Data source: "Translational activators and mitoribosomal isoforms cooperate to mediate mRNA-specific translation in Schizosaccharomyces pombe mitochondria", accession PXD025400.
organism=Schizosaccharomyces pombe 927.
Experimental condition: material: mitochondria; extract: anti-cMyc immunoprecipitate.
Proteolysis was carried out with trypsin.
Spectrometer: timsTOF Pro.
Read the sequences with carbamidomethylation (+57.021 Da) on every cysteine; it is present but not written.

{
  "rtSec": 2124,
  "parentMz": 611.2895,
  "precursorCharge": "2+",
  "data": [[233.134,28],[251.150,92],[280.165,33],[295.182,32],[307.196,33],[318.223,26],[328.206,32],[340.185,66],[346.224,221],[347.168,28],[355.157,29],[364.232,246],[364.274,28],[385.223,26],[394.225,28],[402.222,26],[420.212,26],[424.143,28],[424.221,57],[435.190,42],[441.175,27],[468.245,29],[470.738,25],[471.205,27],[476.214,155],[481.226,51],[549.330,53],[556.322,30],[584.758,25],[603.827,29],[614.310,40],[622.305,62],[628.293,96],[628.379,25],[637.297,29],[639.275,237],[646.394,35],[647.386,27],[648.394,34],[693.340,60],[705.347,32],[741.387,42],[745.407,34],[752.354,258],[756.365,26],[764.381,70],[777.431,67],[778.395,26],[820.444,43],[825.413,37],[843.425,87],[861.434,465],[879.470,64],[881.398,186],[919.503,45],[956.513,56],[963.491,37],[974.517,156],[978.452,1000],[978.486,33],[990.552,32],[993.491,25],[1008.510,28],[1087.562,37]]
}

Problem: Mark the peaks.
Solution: 347.168 -> y3 +GDR, 476.214 -> y4 +E, 639.275 -> y5 +Y, 752.354 -> y6 +L, 881.398 -> y7 +E, 978.452 -> y8 +P, 340.185 -> int PEL

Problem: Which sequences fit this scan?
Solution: DKPELYEGDR
Certainty: 99%

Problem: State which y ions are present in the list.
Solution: y3, y4, y5, y6, y7 and y8.

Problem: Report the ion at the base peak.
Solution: m/z 978.452: y8, the last 8 residues (PELYEGDR), charge 1+.